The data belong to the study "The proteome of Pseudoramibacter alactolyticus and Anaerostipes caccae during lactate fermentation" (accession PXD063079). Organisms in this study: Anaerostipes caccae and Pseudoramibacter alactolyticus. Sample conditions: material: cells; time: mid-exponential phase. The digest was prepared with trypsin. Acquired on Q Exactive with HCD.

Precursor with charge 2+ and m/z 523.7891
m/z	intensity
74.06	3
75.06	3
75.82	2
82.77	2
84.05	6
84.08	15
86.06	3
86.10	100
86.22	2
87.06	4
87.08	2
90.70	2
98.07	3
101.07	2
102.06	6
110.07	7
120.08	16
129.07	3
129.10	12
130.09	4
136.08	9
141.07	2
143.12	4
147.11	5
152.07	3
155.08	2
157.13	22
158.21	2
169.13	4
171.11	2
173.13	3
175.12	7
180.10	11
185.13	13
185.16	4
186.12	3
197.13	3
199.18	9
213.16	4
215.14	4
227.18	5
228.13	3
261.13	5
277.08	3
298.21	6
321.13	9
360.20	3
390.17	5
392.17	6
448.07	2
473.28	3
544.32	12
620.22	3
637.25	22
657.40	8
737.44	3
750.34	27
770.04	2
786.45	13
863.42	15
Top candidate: LM(ox)EIALANR
Confidence: very strong, 99%
Alternative assignments: -
Modifications: oxidation on M2; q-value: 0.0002; Measured neutral mass: 1045.564 Da
Peak labels:
74.06	3	unassigned
75.06	3	unassigned
75.82	2	unassigned
82.77	2	unassigned
84.05	6	imm(E-H2O)
84.08	15	unassigned
86.06	3	unassigned
86.10	100	imm(L/I)
86.22	2	unassigned
87.06	4	imm(N)
87.08	2	unassigned
90.70	2	unassigned
98.07	3	unassigned
101.07	2	unassigned
102.06	6	imm(E)
110.07	7	unassigned
120.08	16	unassigned
129.07	3	unassigned
129.10	12	unassigned
130.09	4	unassigned
136.08	9	unassigned
141.07	2	unassigned
143.12	4	unassigned
147.11	5	unassigned
152.07	3	unassigned
155.08	2	unassigned
157.13	22	unassigned
158.21	2	unassigned
169.13	4	unassigned
171.11	2	unassigned
173.13	3	unassigned
175.12	7	y1
180.10	11	unassigned
185.13	13	unassigned
185.16	4	unassigned
186.12	3	unassigned
197.13	3	b2-CH4SO
199.18	9	unassigned
213.16	4	unassigned
215.14	4	unassigned
227.18	5	unassigned
228.13	3	unassigned
261.13	5	b2
277.08	3	unassigned
298.21	6	unassigned
321.13	9	unassigned
360.20	3	y3
390.17	5	b3
392.17	6	unassigned
448.07	2	unassigned
473.28	3	y4
544.32	12	y5
620.22	3	unassigned
637.25	22	unassigned
657.40	8	y6
737.44	3	unassigned
750.34	27	unassigned
770.04	2	unassigned
786.45	13	y7
863.42	15	unassigned
Probable co-eluting peptide: ALILNMGC(cam)R (2+), giving 185.13 is b2 | 298.21 is b3 | 392.17 is y3 | 637.25 is y5 | 750.34 is y6 | 863.42 is y7